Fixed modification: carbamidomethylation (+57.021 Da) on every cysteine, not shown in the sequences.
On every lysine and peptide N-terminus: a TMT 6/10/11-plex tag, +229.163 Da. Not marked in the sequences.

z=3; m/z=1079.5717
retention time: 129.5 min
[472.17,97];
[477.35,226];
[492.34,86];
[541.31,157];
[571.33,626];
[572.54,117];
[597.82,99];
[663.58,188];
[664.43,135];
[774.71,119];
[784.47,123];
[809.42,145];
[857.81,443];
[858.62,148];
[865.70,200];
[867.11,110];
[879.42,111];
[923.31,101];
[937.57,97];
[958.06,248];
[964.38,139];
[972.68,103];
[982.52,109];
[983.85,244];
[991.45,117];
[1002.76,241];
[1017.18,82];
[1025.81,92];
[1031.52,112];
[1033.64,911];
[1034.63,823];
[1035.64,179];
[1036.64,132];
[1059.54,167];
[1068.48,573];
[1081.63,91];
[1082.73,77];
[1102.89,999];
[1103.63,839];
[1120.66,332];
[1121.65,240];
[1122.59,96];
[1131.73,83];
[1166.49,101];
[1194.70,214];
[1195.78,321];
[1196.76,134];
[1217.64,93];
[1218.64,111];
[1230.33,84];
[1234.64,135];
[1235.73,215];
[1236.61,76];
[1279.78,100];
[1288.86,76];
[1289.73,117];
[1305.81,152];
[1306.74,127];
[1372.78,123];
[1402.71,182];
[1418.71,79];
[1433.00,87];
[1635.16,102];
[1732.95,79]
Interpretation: ELVPDQAVISDSTFSLANSPGSESVTK
Estimated confidence: confident
Calculated mass: 3235.6866 Da; Explained intensity: 47%; Bond coverage: 12 of 26; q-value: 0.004; Protein's organism: Homo sapiens
Ions assigned:
477.35: y2
663.58: y4
879.42: y6
1033.64: y8
1120.66: y9
1234.64: y10
1305.81: y11
1418.71: y12
571.33: b3
982.52: b7
1081.63: b8
1194.70: b9
1102.89: b19^2+
1103.63: y9-17
1217.64: y10-17
1288.86: y11-17
1218.64: y22-18^2+
857.81: b14-18^2+
1082.73: b8 isotope
1121.65: y9 isotope
1306.74: y11 isotope

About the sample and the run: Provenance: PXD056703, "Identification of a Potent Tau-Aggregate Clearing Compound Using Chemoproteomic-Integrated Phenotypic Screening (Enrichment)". Sample species: Homo sapiens. Sample conditions: strain: SH-SY5Y; material: cell lysate; extract: streptavidin enrichment of probe-labelled proteins. Peptides were produced with trypsin as the protease. Which instrument and fragmentation? Orbitrap Fusion Lumos and CID. The fragment scans are low resolution (about ±0.5 m/z).